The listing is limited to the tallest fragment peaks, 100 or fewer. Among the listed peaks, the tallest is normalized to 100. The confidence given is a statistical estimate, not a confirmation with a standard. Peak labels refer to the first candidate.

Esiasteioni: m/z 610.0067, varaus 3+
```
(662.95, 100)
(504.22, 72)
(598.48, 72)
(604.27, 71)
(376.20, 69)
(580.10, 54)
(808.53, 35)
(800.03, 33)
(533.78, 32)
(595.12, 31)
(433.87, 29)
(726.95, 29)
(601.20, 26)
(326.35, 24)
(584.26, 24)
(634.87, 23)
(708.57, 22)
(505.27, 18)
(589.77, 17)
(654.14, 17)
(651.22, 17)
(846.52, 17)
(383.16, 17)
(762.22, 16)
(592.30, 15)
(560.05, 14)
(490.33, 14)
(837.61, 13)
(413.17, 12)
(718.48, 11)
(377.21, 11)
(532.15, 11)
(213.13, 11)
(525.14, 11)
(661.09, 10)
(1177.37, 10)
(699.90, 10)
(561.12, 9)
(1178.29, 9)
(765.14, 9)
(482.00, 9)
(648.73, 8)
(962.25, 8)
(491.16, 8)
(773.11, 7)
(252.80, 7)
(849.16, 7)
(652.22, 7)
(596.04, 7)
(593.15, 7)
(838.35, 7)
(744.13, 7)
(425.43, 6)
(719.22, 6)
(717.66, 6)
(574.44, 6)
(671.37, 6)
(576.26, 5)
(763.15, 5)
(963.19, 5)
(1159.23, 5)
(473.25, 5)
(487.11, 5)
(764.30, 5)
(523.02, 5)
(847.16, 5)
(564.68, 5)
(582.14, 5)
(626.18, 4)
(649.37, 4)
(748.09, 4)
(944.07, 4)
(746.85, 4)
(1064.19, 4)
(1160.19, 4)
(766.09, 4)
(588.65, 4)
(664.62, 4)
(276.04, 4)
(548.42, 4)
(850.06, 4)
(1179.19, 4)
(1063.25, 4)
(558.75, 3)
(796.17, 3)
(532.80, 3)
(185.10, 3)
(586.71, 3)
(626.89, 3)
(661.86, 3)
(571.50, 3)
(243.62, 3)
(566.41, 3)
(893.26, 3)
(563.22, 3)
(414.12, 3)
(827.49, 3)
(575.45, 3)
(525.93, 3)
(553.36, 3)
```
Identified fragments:
- a2, 185.10
- b2, 213.13
- y3^2, 326.35
- y1, 376.20
- y1 13C, 377.21
- y4^2, 383.16
- b4, 413.17
- b4 13C, 414.12
- y5^2, 433.87
- b9^2, 482.00
- y6^2, 490.33
- y2, 504.22
- y2 13C, 505.27
- b10^2 or a5, 532.15
- y7^2, 533.78
- b5, 560.05
- b11-18^2, 580.10
- y8^2, 584.26
- b11^2, 589.77
- precursor-18^3, 604.27
- y9^2, 634.87
- y3, 651.22
- y3 13C, 652.22
- b6, 661.09
- b12^2, 662.95
- y10^2, 708.57
- b13^2, 726.95
- b7, 762.22
- b7 13C, 763.15
- y4, 765.14
- y4 13C, 766.09
- y12^2, 808.53
- b9, 962.25
- b9 13C, 963.19
- b11, 1177.37
- b11 13C, 1178.29
Assignment: LVAEFTTSLTNFQK[+229.1629] - almost certain, 99%
Chemical formula: C81[13C]4H135N18[15N]O25 | Error: +0.1 ppm | Intensity explained: 62% | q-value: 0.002 | Protein match: Syntaxin-7 (Stx7, O70439) | Protein positions: 93-106 | Organism: Mus musculus | Neutral mass: 1826.998 Da

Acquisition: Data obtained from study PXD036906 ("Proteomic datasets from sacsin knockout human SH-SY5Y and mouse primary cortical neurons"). Material from Mus musculus was analysed. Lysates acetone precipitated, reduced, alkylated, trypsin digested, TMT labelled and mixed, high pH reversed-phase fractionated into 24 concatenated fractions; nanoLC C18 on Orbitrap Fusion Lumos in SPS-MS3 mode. For digestion, trypsin was used. For these spectra the fragmentation method was CID. Low-resolution MS/MS; allow 0.5 m/z on fragment masses.